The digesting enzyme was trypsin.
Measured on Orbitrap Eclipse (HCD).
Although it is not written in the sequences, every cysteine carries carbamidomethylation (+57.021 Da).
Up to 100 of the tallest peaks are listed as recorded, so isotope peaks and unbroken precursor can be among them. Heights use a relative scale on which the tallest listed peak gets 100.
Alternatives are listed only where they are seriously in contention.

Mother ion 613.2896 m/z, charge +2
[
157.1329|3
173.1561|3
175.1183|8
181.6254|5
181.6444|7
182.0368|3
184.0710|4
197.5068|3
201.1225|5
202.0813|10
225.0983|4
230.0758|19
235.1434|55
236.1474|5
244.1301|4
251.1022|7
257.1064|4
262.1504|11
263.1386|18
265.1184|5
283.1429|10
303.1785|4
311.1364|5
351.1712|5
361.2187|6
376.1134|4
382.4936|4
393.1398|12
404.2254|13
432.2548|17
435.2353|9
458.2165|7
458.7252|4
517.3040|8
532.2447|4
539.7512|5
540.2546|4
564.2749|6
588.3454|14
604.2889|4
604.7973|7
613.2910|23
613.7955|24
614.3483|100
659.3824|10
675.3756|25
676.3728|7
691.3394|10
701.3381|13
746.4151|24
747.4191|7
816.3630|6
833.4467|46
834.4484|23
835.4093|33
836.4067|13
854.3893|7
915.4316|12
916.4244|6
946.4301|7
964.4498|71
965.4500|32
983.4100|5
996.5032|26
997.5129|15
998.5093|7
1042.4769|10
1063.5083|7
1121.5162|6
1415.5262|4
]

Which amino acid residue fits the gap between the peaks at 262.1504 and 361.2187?
Delta = 99.0683; match: valine (V) (residue mass 99.0684).

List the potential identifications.
NDYSSNLAVSR 99%

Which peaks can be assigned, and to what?
175.1183: y1; 262.1504: y2; 361.2187: y3; 432.2548: y4; 659.3824: y6; 746.4151: y7; 833.4467: y8; 996.5032: y9; 230.0758: b2; 393.1398: b3; 376.1134: b3-NH3; 946.4301: b9-H2O; 202.0813: a2; 604.2889: prec-H2O(2+); 613.2910: prec(2+); 251.1022: internal YS; 613.7955: prec(2+) iso1; 747.4191: y7 iso1; 834.4484: y8 iso1; 997.5129: y9 iso1; 998.5093: y9 iso2

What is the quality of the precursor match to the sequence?
The expected m/z is 613.2940, making the error -7.2 ppm.

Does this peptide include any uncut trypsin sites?
No.